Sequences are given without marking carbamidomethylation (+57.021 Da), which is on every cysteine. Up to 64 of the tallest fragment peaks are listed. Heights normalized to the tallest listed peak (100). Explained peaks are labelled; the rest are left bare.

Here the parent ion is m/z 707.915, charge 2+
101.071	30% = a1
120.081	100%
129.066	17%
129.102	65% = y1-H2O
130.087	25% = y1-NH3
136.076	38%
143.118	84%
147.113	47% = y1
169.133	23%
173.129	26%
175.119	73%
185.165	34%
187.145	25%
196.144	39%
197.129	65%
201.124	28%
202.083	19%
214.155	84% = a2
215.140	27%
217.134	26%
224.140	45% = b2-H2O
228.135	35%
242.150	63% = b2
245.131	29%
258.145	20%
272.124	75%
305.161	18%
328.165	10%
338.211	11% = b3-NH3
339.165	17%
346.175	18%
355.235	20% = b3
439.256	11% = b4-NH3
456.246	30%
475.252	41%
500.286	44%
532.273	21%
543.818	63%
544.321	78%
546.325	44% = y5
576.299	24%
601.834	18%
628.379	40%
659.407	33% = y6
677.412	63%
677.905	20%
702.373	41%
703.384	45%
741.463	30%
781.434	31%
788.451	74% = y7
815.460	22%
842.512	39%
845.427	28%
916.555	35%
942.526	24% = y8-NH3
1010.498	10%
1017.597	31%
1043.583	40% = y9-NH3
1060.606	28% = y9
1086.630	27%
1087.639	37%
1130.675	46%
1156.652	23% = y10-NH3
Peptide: QLLTK[Carbamyl]ELANTIK (fairly confident)
Theoretical neutral mass: 1413.8191 Da; Cleavages seen: 6 of 11; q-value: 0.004; From protein: Protein S100-A12 (S100A12, P80511); Location: 35-46; Species: Homo sapiens; Observed mass: 1413.815 Da

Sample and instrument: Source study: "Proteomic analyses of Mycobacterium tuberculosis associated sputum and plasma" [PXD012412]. Organisms in this study: Mycobacterium tuberculosis and Homo sapiens. Proteins digested by filter-aided sample preparation (FASP) with trypsin; shotgun LC-MS/MS on an Ultimate 3000 nano-LC coupled to a Q Exactive mass spectrometer, data-dependent acquisition. Sample details: extract: FASP tryptic digest. The digest was prepared with trypsin. Spectra from Q Exactive, fragmentation method HCD.